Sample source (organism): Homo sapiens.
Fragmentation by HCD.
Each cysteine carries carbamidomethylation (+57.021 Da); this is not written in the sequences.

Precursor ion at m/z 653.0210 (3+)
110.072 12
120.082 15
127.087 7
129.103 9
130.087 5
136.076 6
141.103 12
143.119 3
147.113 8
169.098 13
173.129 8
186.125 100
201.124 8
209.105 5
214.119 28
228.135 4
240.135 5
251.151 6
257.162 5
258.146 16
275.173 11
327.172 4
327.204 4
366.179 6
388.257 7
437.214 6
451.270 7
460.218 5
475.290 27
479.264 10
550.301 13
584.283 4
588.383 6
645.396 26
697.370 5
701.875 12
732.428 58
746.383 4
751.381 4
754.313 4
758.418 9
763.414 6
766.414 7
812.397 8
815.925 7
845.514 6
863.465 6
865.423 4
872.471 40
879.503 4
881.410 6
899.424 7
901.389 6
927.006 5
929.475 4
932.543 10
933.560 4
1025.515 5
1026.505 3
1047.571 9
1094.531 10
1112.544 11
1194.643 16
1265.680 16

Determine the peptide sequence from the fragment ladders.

The precursor, m/z 653.0210 with charge state 3+, has neutral mass 1956.041 Da.

Reading the y ions from the C-terminus, with water plus a proton (19.018) as the start:
y1 147.113: +128.095 = K
y2 275.173: +128.060 = Q
y3 388.257: +113.084 = L/I
y4 475.290: +87.033 = S
y6 645.396: +170.106 = a gap that fits A + V, or G + L/I (order open)
y7 732.428: +87.032 = S
y8 845.514: +113.086 = L/I
y9 932.543: +87.029 = S
y10 1047.571: +115.028 = D
y11 1194.643: +147.072 = F
y12 1265.680: +71.037 = A
Going from the last y ion to the whole peptide (MH+): 691.37 = an unassigned stretch

b series, read from the N-terminus, starting from a proton (1.007):
b2 214.119: +213.112 = a gap that fits G + R, or N + V (order open)
b3 327.204: +113.085 = L/I
b 763.414: +436.210 = an unassigned stretch
b 1025.515: +262.101 = a gap that fits D + F (order open)
b 1112.544: +87.029 = S

Joining the ladders at b 327.204 and y 1265.680: 365.17 = an unassigned stretch

The steps fix [gap 213.112]L[gap 365.17]AFDSLS[gap 170.106]SLQK, where a mass stands for residues that they leave open. Any L could be I.

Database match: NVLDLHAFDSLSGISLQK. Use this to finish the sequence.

213.112 Da is NV, whose residues add up to 213.111.
365.17 Da is DLH, whose residues add up to 365.170.
170.106 Da is GI, whose residues add up to 170.106.
Total: 1956.032 Da calculated, 1956.041 Da from the precursor.

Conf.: 99%
Peak labels: 110.072 = imm(H) | 120.082 = imm(F) | 129.103 = y1-H2O | 130.087 = y1-NH3 | 147.113 = y1 | 173.129 = internal-SL-CO | 186.125 = a2 | 201.124 = internal-SL | 209.105 = internal-HA | 214.119 = b2 | 251.151 = internal-LH | 257.162 = y2-H2O | 258.146 = y2-NH3 | 275.173 = y2 | 327.204 = b3 | 366.179 = internal-DLH | 388.257 = y3 | 437.214 = internal-DLHA | 475.290 = y4 | 479.264 = internal-LDLH | 645.396 = y6 | 701.875 = y13 2+ | 732.428 = y7 | 746.383 = b7-NH3 | 758.418 = y14 2+ | 763.414 = b7 | 815.925 = y15 2+ | 845.514 = y8 | 863.465 = y16-H2O 2+ | 872.471 = y16 2+ | 932.543 = y9 | 1025.515 = b9 | 1047.571 = y10 | 1094.531 = b10-H2O | 1112.544 = b10 | 1194.643 = y11 | 1265.680 = y12